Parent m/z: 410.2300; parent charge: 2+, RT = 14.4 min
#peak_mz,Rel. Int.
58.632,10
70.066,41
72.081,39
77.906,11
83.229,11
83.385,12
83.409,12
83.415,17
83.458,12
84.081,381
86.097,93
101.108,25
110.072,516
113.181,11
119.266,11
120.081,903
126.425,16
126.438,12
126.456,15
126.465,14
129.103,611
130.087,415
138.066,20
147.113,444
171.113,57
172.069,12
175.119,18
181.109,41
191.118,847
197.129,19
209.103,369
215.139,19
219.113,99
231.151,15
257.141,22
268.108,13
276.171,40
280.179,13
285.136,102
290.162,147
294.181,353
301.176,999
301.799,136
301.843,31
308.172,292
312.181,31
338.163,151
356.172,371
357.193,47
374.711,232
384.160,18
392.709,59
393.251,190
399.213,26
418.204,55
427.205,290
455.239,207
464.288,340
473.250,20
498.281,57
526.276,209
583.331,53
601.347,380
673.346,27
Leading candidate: AFHAVFK
P(correct): 99%
Modified residues: none; Formula: C41H58N10O8; Calculated monoisotopic mass: 818.4439 Da; Intensity explained: 90%; Protein match: Importin N-terminal domain-containing protein (SMACR_03526, A0A8S9A677); Position in protein: 850-856; Species: Sordaria macrospora; Neutral mass: 818.445 Da
Fragment assignments:
mz,ion
72.081,imm V
84.081,imm K-NH3
101.108,imm K
110.072,imm H
120.081,imm F
129.103,y1-H2O+
130.087,y1-NH3+
147.113,y1+
171.113,internal AV
181.109,internal HA-CO
191.118,a2+
209.103,internal HA
219.113,b2+
257.141,internal FH-CO
276.171,y2-H2O+
285.136,internal FH
294.181,y2+
301.176,y5++
308.172,internal HAV
338.163,b3-H2O+
356.172,b3+
374.711,y6++
393.251,y3+
399.213,a4+
427.205,b4+
455.239,internal FHAV
464.288,y4+
498.281,a5+
526.276,b5+
601.347,y5+
673.346,b6+

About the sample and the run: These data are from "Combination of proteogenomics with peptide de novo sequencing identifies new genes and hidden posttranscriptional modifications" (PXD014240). The sample material stems from Sordaria macrospora. Protein cleavage by trypsin.